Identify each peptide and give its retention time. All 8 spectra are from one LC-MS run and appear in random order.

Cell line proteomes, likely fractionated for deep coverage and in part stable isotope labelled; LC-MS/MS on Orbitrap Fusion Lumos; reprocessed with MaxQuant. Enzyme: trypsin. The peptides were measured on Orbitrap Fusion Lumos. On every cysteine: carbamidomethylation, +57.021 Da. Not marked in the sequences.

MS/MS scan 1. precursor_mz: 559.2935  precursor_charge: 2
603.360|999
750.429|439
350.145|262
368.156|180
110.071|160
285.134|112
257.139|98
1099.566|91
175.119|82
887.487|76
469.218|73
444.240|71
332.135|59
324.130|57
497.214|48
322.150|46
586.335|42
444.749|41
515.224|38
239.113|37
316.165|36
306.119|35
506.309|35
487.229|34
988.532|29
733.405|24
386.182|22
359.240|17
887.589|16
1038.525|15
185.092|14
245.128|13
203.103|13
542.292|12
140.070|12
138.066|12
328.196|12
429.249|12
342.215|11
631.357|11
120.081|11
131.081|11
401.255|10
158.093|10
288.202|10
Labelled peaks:
110.07  imm(H)
120.08  imm(F)
158.09  y1-NH3
175.12  y1
203.10  a2
239.11  int. TH
245.13  int. FP
257.14  int. HF-CO
285.13  int. HF
288.20  y2
316.17  int. PFA
342.22  y3-NH3
350.15  b3-H2O
359.24  y3
368.16  b3
386.18  int. THF
429.25  int. PFAI
487.23  a4
497.21  b4-H2O
506.31  y4
515.22  b4
586.34  y5-NH3
603.36  y5
733.41  y6-NH3
750.43  y6
887.49  y7
988.53  y8
Match: ETHFPFAIR (confidence 99%)
Eluted at 9.7 min

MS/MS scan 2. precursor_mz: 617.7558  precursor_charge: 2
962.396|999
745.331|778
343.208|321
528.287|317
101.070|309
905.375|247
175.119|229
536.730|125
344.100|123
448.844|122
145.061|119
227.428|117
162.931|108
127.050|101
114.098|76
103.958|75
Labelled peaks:
101.07  imm(Q)
127.05  b2-H2O
145.06  b2
175.12  y1
343.21  y3
528.29  y6
745.33  y8
905.38  y9
962.40  y10
Match: GSQGCGCGGAPAR (confidence 99%)
Eluted at 2.6 min

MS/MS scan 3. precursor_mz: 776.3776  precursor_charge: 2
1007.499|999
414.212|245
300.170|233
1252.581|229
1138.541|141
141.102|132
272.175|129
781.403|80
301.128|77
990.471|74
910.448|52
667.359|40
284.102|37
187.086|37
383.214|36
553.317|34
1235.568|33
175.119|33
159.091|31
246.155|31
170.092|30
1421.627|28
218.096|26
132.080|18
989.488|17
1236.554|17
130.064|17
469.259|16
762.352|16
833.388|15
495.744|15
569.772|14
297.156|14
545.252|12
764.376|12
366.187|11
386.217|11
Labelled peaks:
159.09  imm(W)
175.12  y1
246.16  y2
272.18  a2
300.17  b2
301.13  int. WN
366.19  y3-NH3
383.21  y3
386.22  a3
414.21  b3
495.74  y9-NH3 2+
545.25  b4
553.32  y5
569.77  y10 2+
667.36  y6
764.38  y7-NH3
781.40  y7
910.45  y8
989.49  y9-H2O
990.47  y9-NH3
1007.50  y9
1138.54  y10
1252.58  y11
1421.63  y12-NH3
Match: LWNMPENNGLHAR (confidence 99%)
Eluted at 8.1 min

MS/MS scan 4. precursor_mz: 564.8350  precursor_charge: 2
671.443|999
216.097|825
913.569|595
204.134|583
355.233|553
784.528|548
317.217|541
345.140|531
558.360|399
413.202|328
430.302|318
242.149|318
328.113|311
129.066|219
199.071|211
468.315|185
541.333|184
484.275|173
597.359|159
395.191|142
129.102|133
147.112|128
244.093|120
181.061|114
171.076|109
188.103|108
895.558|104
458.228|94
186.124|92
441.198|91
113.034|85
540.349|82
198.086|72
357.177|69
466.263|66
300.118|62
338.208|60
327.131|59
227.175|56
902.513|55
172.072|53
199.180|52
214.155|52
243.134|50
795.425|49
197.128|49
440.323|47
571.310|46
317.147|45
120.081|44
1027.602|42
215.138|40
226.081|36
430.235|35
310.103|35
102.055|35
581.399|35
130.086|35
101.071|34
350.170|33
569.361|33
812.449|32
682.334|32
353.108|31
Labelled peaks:
101.07  imm(Q)
102.06  imm(E)
129.10  y1-H2O
130.09  y1-NH3
147.11  y1
186.12  y2-H2O
188.10  a2
198.09  b2-H2O
199.07  b2-NH3
199.18  int. LL-CO
204.13  y2
214.16  int. LQ-CO
215.14  int. EL-CO
216.10  b2
226.08  int. NE-H2O
227.18  int. LL
242.15  int. LQ
243.13  int. EL
244.09  int. NE
317.15  a3
317.22  y3
327.13  b3-H2O
328.11  b3-NH3
345.14  b3
355.23  int. LLQ
357.18  int. NEL
430.30  y4
441.20  b4-NH3
458.23  b4
468.32  int. LLQI
484.28  int. ELLQ
541.33  y5-NH3
558.36  y5
571.31  b5
671.44  y6
682.33  b6-NH3
784.53  y7
795.43  b7-NH3
812.45  b7
895.56  y8-H2O
913.57  y8
Match: TNELLQIIGK (confidence 99%)
Eluted at 12.6 min

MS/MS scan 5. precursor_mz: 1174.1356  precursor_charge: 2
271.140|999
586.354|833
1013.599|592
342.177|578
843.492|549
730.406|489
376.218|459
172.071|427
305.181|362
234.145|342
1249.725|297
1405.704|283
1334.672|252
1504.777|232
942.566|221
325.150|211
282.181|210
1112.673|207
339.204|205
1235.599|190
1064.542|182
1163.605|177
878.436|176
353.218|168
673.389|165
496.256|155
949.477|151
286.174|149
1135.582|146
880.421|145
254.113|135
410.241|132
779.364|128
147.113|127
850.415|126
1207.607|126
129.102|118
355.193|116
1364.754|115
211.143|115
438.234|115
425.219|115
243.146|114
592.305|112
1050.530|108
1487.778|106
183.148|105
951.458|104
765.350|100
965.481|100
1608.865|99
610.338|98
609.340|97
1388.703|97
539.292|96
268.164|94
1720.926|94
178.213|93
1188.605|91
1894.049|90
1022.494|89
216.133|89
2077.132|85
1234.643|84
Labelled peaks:
129.10  y1-H2O
147.11  y1
172.07  b2
183.15  int. PL-CO
211.14  int. PL
216.13  y2-H2O
234.15  y2
243.15  a3
254.11  b3-NH3
268.16  int. ALT-H2O
271.14  b3
282.18  int. PLA
286.17  int. ALT
305.18  y3
325.15  b4-NH3
342.18  b4
353.22  int. PLAA
376.22  y4
438.23  b5-NH3
586.35  y6
609.34  b7-H2O
673.39  y7
730.41  y8
843.49  y9
942.57  y10
1013.60  y11
1112.67  y12
1207.61  a12
1235.60  b12
1249.73  y13
1334.67  b13
1364.75  y14
1405.70  b14
1504.78  b15
1720.93  y17
2077.13  y21
Match: NGVALTALDQDHVAVLGSPLAASK (confidence 99%)
Eluted at 12.9 min

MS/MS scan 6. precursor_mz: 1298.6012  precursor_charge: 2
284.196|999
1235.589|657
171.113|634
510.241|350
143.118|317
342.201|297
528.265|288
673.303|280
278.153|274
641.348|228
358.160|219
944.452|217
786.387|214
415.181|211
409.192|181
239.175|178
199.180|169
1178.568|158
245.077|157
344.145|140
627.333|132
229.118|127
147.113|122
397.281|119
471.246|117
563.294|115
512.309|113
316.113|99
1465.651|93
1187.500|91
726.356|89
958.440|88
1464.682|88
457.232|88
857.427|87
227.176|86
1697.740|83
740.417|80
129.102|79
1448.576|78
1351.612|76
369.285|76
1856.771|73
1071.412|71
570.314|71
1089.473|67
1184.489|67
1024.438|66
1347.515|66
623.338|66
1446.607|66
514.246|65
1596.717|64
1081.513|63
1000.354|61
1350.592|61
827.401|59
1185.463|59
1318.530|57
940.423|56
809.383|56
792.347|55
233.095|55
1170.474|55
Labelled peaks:
129.10  y1-H2O
143.12  a2
147.11  y1
171.11  b2
199.18  int. LI-CO
227.18  int. LI
229.12  int. ID
233.10  int. TM
245.08  int. DE
278.15  y2
284.20  b3
342.20  int. LID
344.15  int. DEV
358.16  int. IDE
369.29  a4
397.28  b4
409.19  y3
457.23  int. IDEV
471.25  int. LIDE
510.24  y4
512.31  b5
623.34  b6-H2O
641.35  b6
673.30  y5
740.42  b7
786.39  y6
857.43  y7
944.45  y8
1081.51  y9
1178.57  y10
1235.59  y11
1856.77  y16
Match: AVLIDEVCTMNDGPHSALYTMMK (confidence 99%)
Eluted at 13.2 min

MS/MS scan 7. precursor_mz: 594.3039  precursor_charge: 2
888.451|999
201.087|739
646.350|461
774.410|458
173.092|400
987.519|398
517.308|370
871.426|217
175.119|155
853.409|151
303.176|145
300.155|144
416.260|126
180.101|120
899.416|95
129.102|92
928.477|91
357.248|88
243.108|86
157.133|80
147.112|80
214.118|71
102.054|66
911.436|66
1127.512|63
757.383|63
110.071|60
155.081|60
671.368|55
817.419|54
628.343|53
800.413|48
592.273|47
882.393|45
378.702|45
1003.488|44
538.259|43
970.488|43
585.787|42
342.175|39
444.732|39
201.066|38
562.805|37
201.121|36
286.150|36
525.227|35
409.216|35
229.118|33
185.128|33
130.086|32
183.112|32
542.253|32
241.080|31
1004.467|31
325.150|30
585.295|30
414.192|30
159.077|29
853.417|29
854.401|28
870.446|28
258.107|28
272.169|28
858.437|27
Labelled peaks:
102.05  imm(E)
173.09  a2
175.12  y1
201.09  b2
201.12  int. EV-CO
214.12  int. VN
229.12  int. EV
243.11  int. NQ
258.11  int. QE
286.15  y2-NH3
300.16  b3
303.18  y2
342.18  int. VNQ
378.70  y6-H2O 2+
416.26  y3
444.73  y7 2+
517.31  y4
525.23  b5-NH3
542.25  b5
585.30  p-H2O 2+
585.79  p-NH3 2+
628.34  y5-H2O
646.35  y5
757.38  y6-NH3
774.41  y6
870.45  y7-H2O
871.43  y7-NH3
888.45  y7
970.49  y8-NH3
987.52  y8
Match: AEVNQETIQR (confidence 99%)
Eluted at 4.5 min

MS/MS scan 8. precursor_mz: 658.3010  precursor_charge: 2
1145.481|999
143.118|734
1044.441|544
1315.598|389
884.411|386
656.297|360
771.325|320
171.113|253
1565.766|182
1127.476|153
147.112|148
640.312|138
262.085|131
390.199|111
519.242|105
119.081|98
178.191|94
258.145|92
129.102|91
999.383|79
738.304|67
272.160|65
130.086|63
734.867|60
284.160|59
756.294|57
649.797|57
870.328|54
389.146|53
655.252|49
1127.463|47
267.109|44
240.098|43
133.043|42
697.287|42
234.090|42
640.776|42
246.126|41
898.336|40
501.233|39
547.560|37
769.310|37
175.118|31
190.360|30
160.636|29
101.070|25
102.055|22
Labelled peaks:
102.06  imm(E)
129.10  y1-H2O
130.09  y1-NH3
133.04  imm(C(cam))
143.12  a2
147.11  y1
171.11  b2
234.09  int. TC-CO
258.15  y2-H2O
262.09  int. TC
267.11  int. HE
272.16  b3
389.15  int. CLD
390.20  y3
501.23  y4-H2O
519.24  y4
656.30  y5
771.33  y6
884.41  y7
1044.44  y8
1127.48  y9-H2O
1145.48  y9
1315.60  p
Match: GITCLDHENEK (confidence 99%)
Eluted at 4.3 min